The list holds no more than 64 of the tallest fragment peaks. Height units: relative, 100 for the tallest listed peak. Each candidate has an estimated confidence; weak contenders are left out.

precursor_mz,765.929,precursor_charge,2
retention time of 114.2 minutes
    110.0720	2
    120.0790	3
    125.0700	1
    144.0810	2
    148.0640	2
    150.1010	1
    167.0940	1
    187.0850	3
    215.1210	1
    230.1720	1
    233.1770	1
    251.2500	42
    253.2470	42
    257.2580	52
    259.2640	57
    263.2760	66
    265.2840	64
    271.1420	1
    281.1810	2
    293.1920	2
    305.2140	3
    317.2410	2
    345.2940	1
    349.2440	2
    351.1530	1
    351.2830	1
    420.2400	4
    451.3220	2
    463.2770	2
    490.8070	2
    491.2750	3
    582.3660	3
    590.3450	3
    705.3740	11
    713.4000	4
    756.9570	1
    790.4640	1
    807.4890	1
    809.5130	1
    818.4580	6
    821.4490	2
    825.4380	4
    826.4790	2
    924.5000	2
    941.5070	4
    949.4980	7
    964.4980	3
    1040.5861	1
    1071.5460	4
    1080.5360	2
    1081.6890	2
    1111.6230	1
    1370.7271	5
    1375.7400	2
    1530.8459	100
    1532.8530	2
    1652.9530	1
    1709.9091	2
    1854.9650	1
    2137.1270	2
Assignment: (tmtpro)-DAVDLMMK(tmtpro) (very likely, 90%)
Monoisotopic mass: 1529.8443 Da
Intensity explained: 29%
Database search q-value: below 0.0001
Precursor neutral mass: 1529.843 Da
Stretches of unproven order: none
Explained peaks: 305.2140 intact tag | 420.2400 b1 | 451.3220 y1 | 463.2770 a2 | 491.2750 b2 | 582.3660 y2 | 590.3450 b3 | 705.3740 b4 | 713.4000 y3 | 790.4640 a5 | 818.4580 b5 | 826.4790 y4 | 924.5000 y5-NH3 | 941.5070 y5 | 949.4980 b6 | 1040.5861 y6 | 1080.5360 b7 | 1111.6230 y7 | 1530.8459 p

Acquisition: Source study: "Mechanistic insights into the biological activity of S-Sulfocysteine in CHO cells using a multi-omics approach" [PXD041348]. Sample organism: Cricetulus griseus. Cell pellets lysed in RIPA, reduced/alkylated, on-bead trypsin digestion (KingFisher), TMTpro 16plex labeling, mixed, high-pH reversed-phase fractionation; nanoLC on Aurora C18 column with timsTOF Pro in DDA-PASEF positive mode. Sample conditions: run type: fraction series; strain: CHO-K1 GS; material: cells; extract: tryptic peptides, high pH reversed-phase fraction; fraction: fraction 3. The digesting enzyme was trypsin. Data acquired on timsTOF Pro.